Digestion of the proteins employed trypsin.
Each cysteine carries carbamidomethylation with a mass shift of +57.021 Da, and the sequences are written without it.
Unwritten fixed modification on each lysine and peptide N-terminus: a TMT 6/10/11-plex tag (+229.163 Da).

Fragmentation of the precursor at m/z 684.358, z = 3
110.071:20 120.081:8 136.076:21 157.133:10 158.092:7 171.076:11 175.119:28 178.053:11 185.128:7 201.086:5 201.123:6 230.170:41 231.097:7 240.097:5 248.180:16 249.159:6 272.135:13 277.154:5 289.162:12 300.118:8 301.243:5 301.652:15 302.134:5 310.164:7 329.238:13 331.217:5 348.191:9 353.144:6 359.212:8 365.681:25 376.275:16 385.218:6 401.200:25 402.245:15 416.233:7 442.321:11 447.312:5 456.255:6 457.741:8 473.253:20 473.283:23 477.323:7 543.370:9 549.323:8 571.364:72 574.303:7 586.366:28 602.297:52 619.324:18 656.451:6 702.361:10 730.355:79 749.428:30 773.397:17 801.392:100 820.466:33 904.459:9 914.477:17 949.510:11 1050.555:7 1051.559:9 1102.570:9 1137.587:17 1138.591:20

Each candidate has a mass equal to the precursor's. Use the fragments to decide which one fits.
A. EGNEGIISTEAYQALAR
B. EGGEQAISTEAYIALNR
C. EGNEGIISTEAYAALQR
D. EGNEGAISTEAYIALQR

B.

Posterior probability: 99%
Ion assignments:
801.392 b6+
730.355 b5+
602.297 b4+
230.170 whole tag
820.466 y7+
749.428 y6+
175.119 y1+
586.366 y5+
473.283 y4+
136.076 imm(Y)
473.253 b3+
1138.591 y10+ 13C
914.477 b7+
1137.587 y10+
773.397 a6+
402.245 y3+
272.135 y2-NH3+
289.162 y2+
949.510 y8+
157.133 internal-AI-CO
702.361 a5+
348.191 internal-AYI
1051.559 y9+ 13C
359.212 b1+
1050.555 y9+
185.128 internal-AI
416.233 b2+
574.303 a4+
231.097 internal-TE
158.092 y1-NH3+
456.255 y4-NH3+
249.159 internal-YI-CO
201.123 internal-IS
385.218 y3-NH3+
302.134 internal-TEA
277.154 internal-YI
331.217 a1+
201.086 internal-EA